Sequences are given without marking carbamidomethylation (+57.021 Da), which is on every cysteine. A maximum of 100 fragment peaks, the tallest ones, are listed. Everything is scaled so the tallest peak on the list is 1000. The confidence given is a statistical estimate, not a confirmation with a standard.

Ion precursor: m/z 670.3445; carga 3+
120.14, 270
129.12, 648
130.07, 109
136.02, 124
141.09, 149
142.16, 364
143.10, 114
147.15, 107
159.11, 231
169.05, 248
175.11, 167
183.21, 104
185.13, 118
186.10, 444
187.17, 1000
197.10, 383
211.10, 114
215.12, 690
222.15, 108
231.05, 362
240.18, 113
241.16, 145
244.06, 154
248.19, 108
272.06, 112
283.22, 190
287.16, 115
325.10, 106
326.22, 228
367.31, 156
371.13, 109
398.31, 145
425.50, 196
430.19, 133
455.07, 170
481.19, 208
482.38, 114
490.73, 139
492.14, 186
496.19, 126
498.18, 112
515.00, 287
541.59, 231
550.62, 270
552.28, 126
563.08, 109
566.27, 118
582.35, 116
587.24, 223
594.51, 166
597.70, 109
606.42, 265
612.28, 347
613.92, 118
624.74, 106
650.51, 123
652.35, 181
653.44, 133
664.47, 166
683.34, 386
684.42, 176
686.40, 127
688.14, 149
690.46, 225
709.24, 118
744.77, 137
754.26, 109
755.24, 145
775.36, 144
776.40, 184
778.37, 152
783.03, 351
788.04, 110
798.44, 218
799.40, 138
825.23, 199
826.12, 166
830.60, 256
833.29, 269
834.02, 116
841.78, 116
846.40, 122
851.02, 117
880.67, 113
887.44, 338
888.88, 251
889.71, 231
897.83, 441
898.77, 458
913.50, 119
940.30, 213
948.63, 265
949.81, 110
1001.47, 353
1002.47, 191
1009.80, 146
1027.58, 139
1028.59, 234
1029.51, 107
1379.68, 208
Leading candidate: ITETGKPAPINGFAMNGYK, confident, 99%
Mods: none | Error: +1.4 ppm | Intensity explained: 39% | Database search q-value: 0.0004
Annotated peaks:
187.17	a2
215.12	b2
129.12	y1-H2O
897.83	y17^2+
683.34	y6
197.10	b2-H2O
1001.47	y9
783.03	y15^2+
612.28	y5
887.44	y8
120.14	imm(F)
606.42	y11^2+
948.63	y18^2+
326.22	b3-H2O
690.46	y13^2+ or b14-H2O^2+
798.44	b8
1379.68	y13
481.19	y4
1002.47	y9 M+1
684.42	y6 M+1
367.31	y3
241.16	y4^2+
799.40	b8 M+1
136.02	imm(Y)
147.15	y1

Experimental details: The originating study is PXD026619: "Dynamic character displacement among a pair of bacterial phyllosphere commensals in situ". Species listed for the study: Rhizobium sp. Leaf68 and Sphingomonas sp. Leaf257. Proteins were subjected to digestion with trypsin. MS instrument: Orbitrap Fusion | fragmentation: HCD. MS2 resolution: low (0.5 m/z tolerance).